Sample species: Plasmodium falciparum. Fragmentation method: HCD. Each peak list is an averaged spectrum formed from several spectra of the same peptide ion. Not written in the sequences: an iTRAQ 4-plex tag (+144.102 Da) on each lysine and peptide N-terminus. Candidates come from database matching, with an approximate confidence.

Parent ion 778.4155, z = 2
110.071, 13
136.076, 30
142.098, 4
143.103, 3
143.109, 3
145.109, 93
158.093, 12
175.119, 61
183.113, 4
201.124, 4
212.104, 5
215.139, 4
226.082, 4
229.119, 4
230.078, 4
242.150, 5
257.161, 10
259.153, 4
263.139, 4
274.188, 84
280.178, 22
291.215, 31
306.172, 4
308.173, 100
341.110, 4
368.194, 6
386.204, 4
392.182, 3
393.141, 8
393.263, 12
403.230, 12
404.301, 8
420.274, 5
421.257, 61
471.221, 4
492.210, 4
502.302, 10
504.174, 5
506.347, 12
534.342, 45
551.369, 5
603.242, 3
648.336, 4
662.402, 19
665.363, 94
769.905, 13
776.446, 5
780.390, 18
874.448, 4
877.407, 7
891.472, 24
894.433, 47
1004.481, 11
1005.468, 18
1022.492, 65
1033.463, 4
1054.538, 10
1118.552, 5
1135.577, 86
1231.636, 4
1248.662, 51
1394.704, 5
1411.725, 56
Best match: YILQNDYVEVR
Chance of being right: 0.99
Modifications: only the fixed ones
Share of listed intensity explained: 86%
Residues the ladder does not order: none
Ions assigned: 136.076 is Y immonium | 145.109 is whole tag | 158.093 is y1-NH3 | 175.119 is y1 | 201.124 is internal VE-CO | 229.119 is internal VE | 230.078 is internal ND | 242.150 is internal LQ | 257.161 is y2-NH3 | 263.139 is internal YV | 274.188 is y2 | 280.178 is a1 | 308.173 is b1 | 386.204 is y3-NH3 | 392.182 is internal YVE | 393.141 is internal NDY | 393.263 is a2 | 403.230 is y3 | 421.257 is b2 | 471.221 is internal LQND | 492.210 is internal NDYV | 502.302 is y4 | 506.347 is a3 | 534.342 is b3 | 648.336 is y5-NH3 | 662.402 is b4 | 665.363 is y5 | 769.905 is prec-NH3^2 | 776.446 is b5 | 780.390 is y6 | 874.448 is b6-NH3 | 877.407 is y7-NH3 | 891.472 is b6 | 894.433 is y7 | 1004.481 is y8-H2O | 1005.468 is y8-NH3 | 1022.492 is y8 | 1054.538 is b7 | 1118.552 is y9-NH3 | 1135.577 is y9 | 1231.636 is y10-NH3 | 1248.662 is y10